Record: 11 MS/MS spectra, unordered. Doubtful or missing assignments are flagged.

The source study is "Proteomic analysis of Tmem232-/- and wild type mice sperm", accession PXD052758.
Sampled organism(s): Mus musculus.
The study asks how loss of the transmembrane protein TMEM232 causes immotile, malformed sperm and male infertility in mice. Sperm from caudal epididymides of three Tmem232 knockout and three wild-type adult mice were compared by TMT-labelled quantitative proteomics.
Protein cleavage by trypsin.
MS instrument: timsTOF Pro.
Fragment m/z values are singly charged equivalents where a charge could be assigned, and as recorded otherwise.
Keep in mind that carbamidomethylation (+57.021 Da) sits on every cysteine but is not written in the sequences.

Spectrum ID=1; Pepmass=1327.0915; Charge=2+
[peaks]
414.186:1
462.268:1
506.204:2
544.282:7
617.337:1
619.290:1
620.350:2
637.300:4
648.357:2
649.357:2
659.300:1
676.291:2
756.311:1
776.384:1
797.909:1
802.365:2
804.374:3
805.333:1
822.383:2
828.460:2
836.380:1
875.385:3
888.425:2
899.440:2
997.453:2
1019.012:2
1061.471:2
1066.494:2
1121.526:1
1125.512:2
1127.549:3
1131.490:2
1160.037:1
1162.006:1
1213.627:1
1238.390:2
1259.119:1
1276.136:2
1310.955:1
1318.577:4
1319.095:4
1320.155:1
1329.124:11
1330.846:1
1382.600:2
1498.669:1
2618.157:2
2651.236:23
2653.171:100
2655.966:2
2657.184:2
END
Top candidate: SFTGMLGGASSGAEEDPLASEDPSNAR, uncertain
Interpreted peaks: y_5+ (544.282) | y_6+ (659.300) | y_8+ (875.385) | b_6+ (637.300) | b_9+ (822.383) | b_15+ (1382.600) | b_5-H2O+ (506.204) | b_6-H2O+ (619.290) | b_9-H2O+ (804.374) | precursor-NH3++ (1318.577) | precursor+ (2653.171)

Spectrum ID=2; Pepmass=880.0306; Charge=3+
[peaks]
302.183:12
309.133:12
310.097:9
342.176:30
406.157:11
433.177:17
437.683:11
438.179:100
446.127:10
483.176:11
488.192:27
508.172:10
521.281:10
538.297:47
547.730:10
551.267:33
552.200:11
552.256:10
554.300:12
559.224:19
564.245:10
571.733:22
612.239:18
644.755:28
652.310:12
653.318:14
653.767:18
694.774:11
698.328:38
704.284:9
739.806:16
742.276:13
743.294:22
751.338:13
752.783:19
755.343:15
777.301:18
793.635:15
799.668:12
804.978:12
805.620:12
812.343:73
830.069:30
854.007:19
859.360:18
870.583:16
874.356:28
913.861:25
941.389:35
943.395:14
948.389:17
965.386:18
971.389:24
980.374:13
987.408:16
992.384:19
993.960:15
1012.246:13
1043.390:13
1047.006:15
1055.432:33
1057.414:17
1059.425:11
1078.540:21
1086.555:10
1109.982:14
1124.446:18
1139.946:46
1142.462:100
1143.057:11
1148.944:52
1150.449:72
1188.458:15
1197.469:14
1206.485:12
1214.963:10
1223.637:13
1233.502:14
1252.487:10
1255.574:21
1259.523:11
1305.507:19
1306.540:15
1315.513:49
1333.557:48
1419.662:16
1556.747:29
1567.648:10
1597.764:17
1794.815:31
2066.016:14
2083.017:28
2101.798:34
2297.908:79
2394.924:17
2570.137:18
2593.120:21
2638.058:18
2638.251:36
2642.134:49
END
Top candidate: NLNPVCGTDM[Oxidation]NTYSNECTLCMK, secure
Interpreted peaks: y_3+ (438.179) | y_4+ (551.267) | y_5+ (652.310) | y_6+ (812.343) | y_7+ (941.389) | y_8+ (1055.432) | y_9+ (1142.462) | y_9++ (571.733) | y_10+ (1305.507) | y_19++ (1148.944) | b_3+ (342.176) | b_5+ (538.297) | b_6+ (698.328) | b_7+ (755.343) | b_12+ (1333.557) | y_9-H2O+ (1124.446) | y_10-NH3++ (644.755) | y_11-H2O++ (694.774) | y_19-H2O++ (1139.946) | y_20-NH3++ (1197.469) | precursor-NH3+++ (874.356) | precursor+ (2638.058)

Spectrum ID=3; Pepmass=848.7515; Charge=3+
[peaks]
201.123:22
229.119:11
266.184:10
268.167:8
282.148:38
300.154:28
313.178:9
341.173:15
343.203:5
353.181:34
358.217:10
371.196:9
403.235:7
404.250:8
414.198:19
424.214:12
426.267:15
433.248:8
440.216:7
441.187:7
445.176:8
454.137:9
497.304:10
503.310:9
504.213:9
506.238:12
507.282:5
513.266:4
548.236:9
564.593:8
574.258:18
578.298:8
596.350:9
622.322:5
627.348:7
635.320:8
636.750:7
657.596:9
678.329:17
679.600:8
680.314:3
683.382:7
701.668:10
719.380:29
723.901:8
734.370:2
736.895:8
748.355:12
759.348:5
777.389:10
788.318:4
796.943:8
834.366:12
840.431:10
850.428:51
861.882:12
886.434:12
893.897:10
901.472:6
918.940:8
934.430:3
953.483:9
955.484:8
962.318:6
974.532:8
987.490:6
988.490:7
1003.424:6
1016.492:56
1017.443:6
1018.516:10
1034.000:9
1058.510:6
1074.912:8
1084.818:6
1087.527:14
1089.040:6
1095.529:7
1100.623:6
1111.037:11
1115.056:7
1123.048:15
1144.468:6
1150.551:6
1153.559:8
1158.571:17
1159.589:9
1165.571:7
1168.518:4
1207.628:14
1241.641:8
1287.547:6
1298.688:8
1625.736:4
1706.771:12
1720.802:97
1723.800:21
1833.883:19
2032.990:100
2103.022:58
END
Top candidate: EVAAAAPTLPFYYYHMPSMTGVK, secure
Interpreted peaks: y_4+ (404.250) | y_6+ (622.322) | y_7+ (719.380) | y_8+ (850.428) | y_9+ (987.490) | y_10+ (1150.551) | y_14+ (1720.802) | y_15+ (1833.883) | y_17++ (1016.492) | y_18+ (2103.022) | y_19++ (1087.527) | y_20++ (1123.048) | y_21++ (1158.571) | b_2+ (229.119) | b_3+ (300.154) | b_4+ (371.196) | b_6+ (513.266) | b_3-H2O+ (282.148) | b_4-H2O+ (353.181) | b_5-H2O+ (424.214) | a_2+ (201.123) | internal LPF (358.217) | y_9+ isotope (988.490)

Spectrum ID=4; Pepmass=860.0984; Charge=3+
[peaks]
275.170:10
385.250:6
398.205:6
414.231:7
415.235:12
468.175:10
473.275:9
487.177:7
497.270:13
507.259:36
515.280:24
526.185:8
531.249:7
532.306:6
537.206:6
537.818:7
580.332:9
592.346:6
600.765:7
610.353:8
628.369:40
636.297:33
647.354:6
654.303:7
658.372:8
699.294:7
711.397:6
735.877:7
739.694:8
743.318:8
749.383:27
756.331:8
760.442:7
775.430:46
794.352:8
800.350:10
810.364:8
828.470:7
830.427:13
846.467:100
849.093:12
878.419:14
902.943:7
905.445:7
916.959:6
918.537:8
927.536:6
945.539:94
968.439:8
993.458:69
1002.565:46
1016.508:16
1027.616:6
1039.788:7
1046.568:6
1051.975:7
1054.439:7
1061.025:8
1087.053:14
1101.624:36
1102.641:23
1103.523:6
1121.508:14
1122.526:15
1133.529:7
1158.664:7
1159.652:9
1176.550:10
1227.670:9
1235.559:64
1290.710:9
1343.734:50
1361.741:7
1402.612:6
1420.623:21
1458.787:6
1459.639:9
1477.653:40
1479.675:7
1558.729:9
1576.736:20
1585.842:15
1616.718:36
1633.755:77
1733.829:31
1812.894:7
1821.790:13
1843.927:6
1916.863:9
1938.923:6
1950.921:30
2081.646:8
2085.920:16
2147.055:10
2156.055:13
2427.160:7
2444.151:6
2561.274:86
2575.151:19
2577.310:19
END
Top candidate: DKGITIFAVGVGNANQDELETMAGK, secure
Interpreted peaks: y_3+ (275.170) | y_5+ (507.259) | y_6+ (636.297) | y_7+ (749.383) | y_8+ (878.419) | y_9+ (993.458) | y_10+ (1121.508) | y_11+ (1235.559) | y_13+ (1420.623) | y_14+ (1477.653) | y_15+ (1576.736) | y_16+ (1633.755) | y_19+ (1950.921) | b_4+ (414.231) | b_5+ (515.280) | b_6+ (628.369) | b_7+ (775.430) | b_8+ (846.467) | b_9+ (945.539) | b_9++ (473.275) | b_10+ (1002.565) | b_11+ (1101.624) | b_12+ (1158.664) | b_14+ (1343.734) | b_16+ (1585.842) | b_21++ (1087.053) | y_10-H2O+ (1103.523) | y_13-H2O+ (1402.612) | y_14-H2O+ (1459.639) | y_15-H2O+ (1558.729) | y_16-NH3+ (1616.718) | y_21-H2O+ (2147.055) | b_5-H2O+ (497.270) | b_6-H2O+ (610.353) | b_8-H2O+ (828.470) | b_9-H2O+ (927.536) | b_18-NH3+ (1812.894) | b_21-NH3+ (2156.055) | internal NQDE (487.177)

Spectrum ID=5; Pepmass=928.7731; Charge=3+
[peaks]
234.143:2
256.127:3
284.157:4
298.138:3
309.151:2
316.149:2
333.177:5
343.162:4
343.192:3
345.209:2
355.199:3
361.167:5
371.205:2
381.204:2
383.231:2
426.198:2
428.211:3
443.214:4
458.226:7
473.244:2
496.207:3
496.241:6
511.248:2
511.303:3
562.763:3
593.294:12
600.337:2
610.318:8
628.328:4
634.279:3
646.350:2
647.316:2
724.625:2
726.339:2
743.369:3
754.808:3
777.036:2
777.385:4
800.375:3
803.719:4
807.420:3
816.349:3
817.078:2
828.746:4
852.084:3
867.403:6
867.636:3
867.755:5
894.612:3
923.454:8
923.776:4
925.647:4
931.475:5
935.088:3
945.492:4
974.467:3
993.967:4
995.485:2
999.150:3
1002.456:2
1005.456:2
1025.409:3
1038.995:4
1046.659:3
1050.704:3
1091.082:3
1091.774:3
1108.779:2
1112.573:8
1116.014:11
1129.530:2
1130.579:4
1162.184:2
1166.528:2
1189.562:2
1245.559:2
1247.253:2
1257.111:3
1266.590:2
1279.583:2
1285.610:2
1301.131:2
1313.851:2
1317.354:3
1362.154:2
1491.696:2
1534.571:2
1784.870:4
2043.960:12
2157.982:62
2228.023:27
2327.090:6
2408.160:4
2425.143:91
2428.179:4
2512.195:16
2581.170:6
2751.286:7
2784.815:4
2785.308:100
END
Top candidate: VSSSPVANGMASGSSTVSFSHTLPDFSK, probable
Interpreted peaks: y_2+ (234.143) | y_4+ (496.241) | y_5+ (593.294) | y_7+ (807.420) | y_22+ (2228.023) | y_23+ (2327.090) | b_4+ (361.167) | b_5+ (458.226) | b_7+ (628.328) | y_26-NH3+ (2581.170) | b_3-H2O+ (256.127) | b_4-H2O+ (343.162) | b_7-H2O+ (610.318) | a_4+ (333.177) | a_7+ (600.337)

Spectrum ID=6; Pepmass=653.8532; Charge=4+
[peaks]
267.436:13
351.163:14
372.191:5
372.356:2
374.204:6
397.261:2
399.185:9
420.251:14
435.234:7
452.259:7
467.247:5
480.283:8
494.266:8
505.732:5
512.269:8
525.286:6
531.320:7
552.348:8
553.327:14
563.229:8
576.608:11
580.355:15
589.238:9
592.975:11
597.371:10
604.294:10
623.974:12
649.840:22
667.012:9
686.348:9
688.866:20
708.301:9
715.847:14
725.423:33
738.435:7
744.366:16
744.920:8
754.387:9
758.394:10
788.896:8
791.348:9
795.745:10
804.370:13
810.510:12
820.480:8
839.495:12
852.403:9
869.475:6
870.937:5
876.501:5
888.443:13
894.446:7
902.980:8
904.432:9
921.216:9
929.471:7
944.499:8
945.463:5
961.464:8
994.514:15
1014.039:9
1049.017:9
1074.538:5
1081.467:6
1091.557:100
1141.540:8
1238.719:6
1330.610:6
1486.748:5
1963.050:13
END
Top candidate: QLEILQLAQAQGLDPPSHHFELK, uncertain
Interpreted peaks: y_8+ (994.514) | y_9+ (1091.557) | y_12++ (688.866) | y_17++ (944.499) | b_5+ (597.371) | b_6+ (725.423) | y_9-NH3+ (1074.538) | y_13-H2O+ (1486.748) | y_13-NH3++ (744.366) | b_4-NH3+ (467.247) | b_7-H2O+ (820.480)

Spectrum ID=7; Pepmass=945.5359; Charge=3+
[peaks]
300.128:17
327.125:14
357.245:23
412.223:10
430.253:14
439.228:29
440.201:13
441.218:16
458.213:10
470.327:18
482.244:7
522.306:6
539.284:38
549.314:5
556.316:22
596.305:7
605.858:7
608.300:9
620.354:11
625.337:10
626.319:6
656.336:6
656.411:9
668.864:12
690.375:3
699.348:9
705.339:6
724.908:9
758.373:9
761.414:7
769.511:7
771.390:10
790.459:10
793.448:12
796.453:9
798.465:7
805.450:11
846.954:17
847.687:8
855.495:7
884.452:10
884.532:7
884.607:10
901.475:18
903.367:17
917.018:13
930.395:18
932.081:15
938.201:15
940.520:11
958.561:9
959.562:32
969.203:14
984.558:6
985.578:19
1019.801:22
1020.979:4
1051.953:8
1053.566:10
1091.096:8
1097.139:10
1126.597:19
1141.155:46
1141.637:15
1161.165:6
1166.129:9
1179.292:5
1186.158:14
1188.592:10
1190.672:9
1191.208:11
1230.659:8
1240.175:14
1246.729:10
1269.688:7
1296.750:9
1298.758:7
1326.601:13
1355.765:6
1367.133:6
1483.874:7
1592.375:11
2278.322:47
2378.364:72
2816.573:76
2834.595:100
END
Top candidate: QNTIVSYLPLSHIAAQLTDIWIPIK, probable
Interpreted peaks: y_3+ (357.245) | y_4+ (470.327) | y_5+ (656.411) | y_6+ (769.511) | y_7+ (884.532) | y_8+ (985.578) | y_17++ (958.561) | y_21+ (2378.364) | y_23++ (1296.750) | b_5+ (556.316) | b_3-NH3+ (327.125) | b_4-H2O+ (439.228) | b_5-NH3+ (539.284) | b_6-H2O+ (625.337) | b_6-NH3+ (626.319) | b_8-H2O+ (901.475) | b_12-NH3++ (668.864) | b_13-H2O++ (724.908) | b_17-NH3++ (917.018) | b_22-H2O++ (1230.659) | precursor+ (2834.595)

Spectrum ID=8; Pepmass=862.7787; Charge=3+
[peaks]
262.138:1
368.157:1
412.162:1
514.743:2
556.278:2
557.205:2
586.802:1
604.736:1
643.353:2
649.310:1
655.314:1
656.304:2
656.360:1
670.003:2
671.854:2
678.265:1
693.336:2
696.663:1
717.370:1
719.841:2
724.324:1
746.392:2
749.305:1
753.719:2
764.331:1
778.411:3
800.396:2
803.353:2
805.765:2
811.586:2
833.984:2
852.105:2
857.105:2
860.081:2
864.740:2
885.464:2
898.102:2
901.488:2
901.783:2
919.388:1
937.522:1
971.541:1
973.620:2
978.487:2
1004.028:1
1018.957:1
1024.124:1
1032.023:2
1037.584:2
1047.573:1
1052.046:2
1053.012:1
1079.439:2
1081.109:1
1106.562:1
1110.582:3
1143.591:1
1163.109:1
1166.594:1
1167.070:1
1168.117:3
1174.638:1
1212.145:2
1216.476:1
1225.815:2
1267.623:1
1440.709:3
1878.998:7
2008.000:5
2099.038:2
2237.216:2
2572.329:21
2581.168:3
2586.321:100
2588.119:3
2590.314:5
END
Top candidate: [Gln->pyro-Glu]-QGVTPLHLASQEGHTDMVTLLLDK, probable
Interpreted peaks: y_2+ (262.138) | y_9+ (1047.573) | y_11++ (643.353) | y_12++ (671.854) | y_14++ (800.396) | y_18+ (2008.000) | b_20+ (2099.038) | b_21++ (1106.562) | b_22++ (1163.109) | y_19-H2O++ (1052.046) | precursor-NH3+++ (857.105) | precursor+ (2586.321)

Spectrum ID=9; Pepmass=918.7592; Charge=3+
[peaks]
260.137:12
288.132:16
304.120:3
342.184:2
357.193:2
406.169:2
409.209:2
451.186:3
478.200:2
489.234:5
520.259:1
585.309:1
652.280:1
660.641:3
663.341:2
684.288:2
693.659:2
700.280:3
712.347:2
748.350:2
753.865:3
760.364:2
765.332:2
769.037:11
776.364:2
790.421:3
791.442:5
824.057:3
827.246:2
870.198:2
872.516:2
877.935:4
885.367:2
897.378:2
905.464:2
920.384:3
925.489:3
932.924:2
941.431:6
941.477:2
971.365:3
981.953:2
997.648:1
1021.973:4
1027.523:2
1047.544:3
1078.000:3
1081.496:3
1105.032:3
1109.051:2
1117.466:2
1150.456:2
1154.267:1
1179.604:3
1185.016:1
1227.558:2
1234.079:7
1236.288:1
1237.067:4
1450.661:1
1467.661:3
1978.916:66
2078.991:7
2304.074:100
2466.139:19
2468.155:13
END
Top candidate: TWYPEVPSCQMEVLEDCRIVSR, probable
Interpreted peaks: y_6+ (790.421) | y_7+ (905.464) | y_12++ (753.865) | y_15++ (941.431) | y_16+ (1978.916) | y_19+ (2304.074) | y_20++ (1234.079) | b_2+ (288.132) | b_6+ (776.364) | y_15-NH3++ (932.924) | a_2+ (260.137) | internal YPEV (489.234)

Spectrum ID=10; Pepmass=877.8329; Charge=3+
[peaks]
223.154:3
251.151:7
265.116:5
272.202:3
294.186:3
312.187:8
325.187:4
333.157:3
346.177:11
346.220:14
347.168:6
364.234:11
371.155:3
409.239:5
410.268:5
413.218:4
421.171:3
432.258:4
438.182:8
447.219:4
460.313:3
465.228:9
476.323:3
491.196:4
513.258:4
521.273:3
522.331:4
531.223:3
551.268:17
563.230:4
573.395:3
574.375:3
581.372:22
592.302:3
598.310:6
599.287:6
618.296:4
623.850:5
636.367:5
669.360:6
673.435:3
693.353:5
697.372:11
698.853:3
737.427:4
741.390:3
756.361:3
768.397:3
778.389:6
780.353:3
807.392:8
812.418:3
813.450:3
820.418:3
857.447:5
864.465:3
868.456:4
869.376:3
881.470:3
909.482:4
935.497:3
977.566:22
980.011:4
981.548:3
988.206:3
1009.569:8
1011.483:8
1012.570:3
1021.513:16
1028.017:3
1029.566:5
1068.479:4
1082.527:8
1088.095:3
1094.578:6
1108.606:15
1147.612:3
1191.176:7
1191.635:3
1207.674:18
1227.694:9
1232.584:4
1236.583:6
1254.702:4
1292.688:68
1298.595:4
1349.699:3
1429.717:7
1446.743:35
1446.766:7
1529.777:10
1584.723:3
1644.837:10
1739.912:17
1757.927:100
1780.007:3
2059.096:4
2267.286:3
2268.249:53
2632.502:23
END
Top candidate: HLLPLVQCPTLIVHGEKDPLVPR, probable
Interpreted peaks: y_5+ (581.372) | y_10+ (1147.612) | y_11++ (623.850) | y_17++ (980.011) | y_18++ (1029.566) | y_20+ (2268.249) | y_21++ (1191.176) | b_2+ (251.151) | b_3+ (364.234) | b_5+ (574.375) | b_6+ (673.435) | b_3-H2O+ (346.220) | b_9-NH3++ (521.273) | b_11-H2O+ (1254.702) | a_2+ (223.154)

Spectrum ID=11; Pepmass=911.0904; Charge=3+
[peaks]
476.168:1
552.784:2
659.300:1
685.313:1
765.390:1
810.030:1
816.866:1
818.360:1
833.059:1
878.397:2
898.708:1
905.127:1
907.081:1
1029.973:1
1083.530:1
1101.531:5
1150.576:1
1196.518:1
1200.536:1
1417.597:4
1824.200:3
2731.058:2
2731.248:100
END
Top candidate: VEECRGPVDCGWGKPISENLDSAR, uncertain
Interpreted peaks: y_14++ (765.390) | y_10-H2O+ (1083.530) | precursor+ (2731.248)